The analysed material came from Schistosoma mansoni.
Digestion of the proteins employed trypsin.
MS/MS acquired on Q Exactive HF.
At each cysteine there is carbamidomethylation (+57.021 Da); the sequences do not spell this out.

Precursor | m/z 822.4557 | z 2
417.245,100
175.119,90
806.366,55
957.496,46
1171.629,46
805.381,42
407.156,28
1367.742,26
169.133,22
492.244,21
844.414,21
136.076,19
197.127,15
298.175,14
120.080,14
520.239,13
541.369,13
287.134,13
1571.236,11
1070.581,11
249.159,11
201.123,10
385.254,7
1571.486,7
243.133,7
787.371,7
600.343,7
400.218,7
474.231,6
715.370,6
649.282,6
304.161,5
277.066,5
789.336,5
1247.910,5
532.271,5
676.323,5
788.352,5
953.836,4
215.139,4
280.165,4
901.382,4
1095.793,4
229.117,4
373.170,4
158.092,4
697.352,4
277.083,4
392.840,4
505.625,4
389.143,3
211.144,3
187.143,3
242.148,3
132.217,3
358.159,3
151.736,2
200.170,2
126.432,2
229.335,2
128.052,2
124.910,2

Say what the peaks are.
| m/z | ion |
|---|---|
| 175.119 | y_1 |
| 957.496 | y_8 |
| 1171.629 | y_10 |
| 1367.742 | y_12 |
| 844.414 | y_7 |
| 136.076 | imm(Y) |
| 298.175 | int(PVT) |
| 1070.581 | y_9 |
| 249.159 | a_2 |
| 385.254 | y_3 |
| 600.343 | y_5 |
| 715.370 | y_6 |
| 280.165 | int(PVT-18) |
| 158.092 | y_1-17 |
| 358.159 | int(LED) |

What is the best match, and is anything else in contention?
YIPVTILEDSQPIR (99%)

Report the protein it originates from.
WD repeat-containing protein 47 (A0A3Q0KSQ9), residues 760 to 773.